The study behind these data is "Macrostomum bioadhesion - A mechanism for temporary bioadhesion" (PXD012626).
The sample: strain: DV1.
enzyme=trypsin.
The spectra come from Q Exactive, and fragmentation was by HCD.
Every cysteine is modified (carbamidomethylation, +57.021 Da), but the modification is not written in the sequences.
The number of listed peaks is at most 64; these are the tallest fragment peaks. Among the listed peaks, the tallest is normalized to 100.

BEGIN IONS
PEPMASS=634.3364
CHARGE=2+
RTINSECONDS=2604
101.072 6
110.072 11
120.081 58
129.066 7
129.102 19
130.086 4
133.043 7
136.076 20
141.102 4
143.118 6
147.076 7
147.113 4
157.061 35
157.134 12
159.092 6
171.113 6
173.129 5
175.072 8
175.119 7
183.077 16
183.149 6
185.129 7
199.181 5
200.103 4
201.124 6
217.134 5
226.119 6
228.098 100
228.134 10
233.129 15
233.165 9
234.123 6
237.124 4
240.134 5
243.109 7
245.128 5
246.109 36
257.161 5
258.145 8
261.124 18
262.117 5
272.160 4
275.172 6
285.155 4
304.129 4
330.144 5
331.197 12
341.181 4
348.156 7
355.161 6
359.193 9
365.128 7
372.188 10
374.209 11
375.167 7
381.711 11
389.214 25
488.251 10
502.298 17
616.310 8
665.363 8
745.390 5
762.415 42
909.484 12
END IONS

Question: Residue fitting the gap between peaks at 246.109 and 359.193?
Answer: It works out to 113.084, which fits leucine or isoleucine (L/I) (residue mass 113.084).

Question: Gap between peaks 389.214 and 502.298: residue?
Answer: Spacing 113.084 -> leucine or isoleucine (L/I), residue mass 113.084.

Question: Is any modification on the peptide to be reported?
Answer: No, nothing to report.

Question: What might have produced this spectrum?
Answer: SSALFPYLNQK
Conf.: 0.99
Other contenders: -

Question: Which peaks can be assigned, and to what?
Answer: 147.113: y1, 275.172: y2, 389.214: y3, 502.298: y4, 665.363: y5, 762.415: y6, 381.711: y6++, 909.484: y7, 175.072: b2, 246.109: b3, 359.193: b4, 129.102: y1-H2O, 130.086: y1-NH3, 257.161: y2-H2O, 258.145: y2-NH3, 372.188: y3-NH3, 745.390: y6-NH3, 157.061: b2-H2O, 228.098: b3-H2O, 341.181: b4-H2O, 488.251: b5-H2O, 147.076: a2, 331.197: a4, 157.134: int AL-CO, 185.129: int AL, 217.134: int FP-CO, 228.134: int LN, 233.129: int PY-CO, 243.109: int NQ, 245.128: int FP, 261.124: int PY, 272.160: int SAL, 374.209: int PYL, 616.310: int PYLNQ, 101.072: Imm-Q, 120.081: Imm-F, 136.076: Imm-Y

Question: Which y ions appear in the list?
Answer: y1, y2, y3, y4, y5, y6 and y7.

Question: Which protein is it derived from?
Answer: Sodium/potassium-transporting ATPase subunit beta (A0A1I8GX12), residues 244 to 254; the same sequence is also encoded elsewhere (other genes: 1).